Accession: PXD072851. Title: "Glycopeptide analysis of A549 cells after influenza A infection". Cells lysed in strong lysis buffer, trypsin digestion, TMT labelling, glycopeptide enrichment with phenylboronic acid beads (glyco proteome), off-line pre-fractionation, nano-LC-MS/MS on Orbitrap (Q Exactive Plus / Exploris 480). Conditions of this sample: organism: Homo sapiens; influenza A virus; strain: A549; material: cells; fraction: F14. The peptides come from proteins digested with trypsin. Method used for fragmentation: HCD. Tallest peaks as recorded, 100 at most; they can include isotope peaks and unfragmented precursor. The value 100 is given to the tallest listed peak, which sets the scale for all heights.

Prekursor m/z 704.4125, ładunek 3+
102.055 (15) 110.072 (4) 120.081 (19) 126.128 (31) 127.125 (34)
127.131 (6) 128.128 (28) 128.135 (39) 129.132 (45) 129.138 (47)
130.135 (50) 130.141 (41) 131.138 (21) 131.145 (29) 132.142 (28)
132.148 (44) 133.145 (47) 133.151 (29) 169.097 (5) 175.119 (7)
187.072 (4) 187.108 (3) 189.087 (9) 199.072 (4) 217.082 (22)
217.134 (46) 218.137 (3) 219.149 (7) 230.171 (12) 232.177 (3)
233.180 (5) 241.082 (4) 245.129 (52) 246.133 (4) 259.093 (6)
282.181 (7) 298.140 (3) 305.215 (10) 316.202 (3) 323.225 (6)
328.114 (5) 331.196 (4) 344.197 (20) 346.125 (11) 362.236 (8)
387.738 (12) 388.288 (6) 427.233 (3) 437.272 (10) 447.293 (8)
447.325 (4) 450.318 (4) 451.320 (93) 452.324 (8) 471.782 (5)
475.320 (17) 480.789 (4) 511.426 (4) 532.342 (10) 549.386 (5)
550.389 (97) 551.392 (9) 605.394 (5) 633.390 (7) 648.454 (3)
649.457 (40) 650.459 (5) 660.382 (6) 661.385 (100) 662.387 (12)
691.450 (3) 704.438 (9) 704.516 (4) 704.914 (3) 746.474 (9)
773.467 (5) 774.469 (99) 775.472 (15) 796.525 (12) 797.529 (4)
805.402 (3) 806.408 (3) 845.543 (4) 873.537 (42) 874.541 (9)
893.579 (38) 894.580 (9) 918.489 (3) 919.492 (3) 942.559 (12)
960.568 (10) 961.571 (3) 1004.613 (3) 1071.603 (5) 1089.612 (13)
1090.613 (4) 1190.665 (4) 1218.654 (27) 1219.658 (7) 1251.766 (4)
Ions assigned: 661.385 b4, 774.469 b5, 550.389 y2, 451.320 y1, 245.129 int PF, 130.135 reporter ion, 129.138 reporter ion, 133.145 reporter ion, 217.134 int PF-CO, 129.132 reporter ion, 132.148 reporter ion, 873.537 b6, 130.141 reporter ion, 649.457 y3, 128.135 reporter ion, 893.579 y5, 127.125 reporter ion, 126.128 reporter ion, 131.145 reporter ion, 133.151 reporter ion, 128.128 reporter ion, 132.142 reporter ion, 1218.654 b9, 217.082 int SE, 131.138 reporter ion, 344.197 int PFV, 120.081 imm. F, 475.320 b2, 775.472 b5 isotope, 102.055 imm. E, 1089.612 b8, 796.525 y4, 942.559 b7-H2O, 662.387 b4 isotope, 346.125 int SEE, 305.215 whole tag, 960.568 b7, 532.342 b3, 189.087 int SE-CO, 551.392 y2 isotope, 746.474 a5, 874.541 b6 isotope, 894.580 y5 isotope, 362.236 b1, 447.293 y5++, 452.324 y1 isotope, 633.390 a4, 1219.658 b9 isotope, 127.131 reporter ion, 259.093 int EE, 660.382 y9-H2O++, 169.097 int VS-H2O, 650.459 y3 isotope, 1071.603 b8-H2O, 328.114 int SEE-H2O, 199.072 int SE-H2O, 447.325 a2, 187.072 int GE, 1190.665 a9, 241.082 int EE-H2O, 246.133 int PF isotope, 797.529 y4 isotope, 1090.613 b8 isotope, 845.543 a6, 218.137 int PF-CO isotope, 961.571 b7 isotope, 187.108 int VS, 1004.613 y6-H2O
Shortlist:
  (tmtpro)-GIGELVSEEPFVVK(tmtpro) [0.99]
Mods: a TMTpro tag on the N-terminus and a TMTpro tag on K14 | Precursor error: -0.7 ppm | Bonds covered: 13 of 13 | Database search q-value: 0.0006 | Measured neutral mass: 2110.216 Da | Order not fixed by the main ion series: none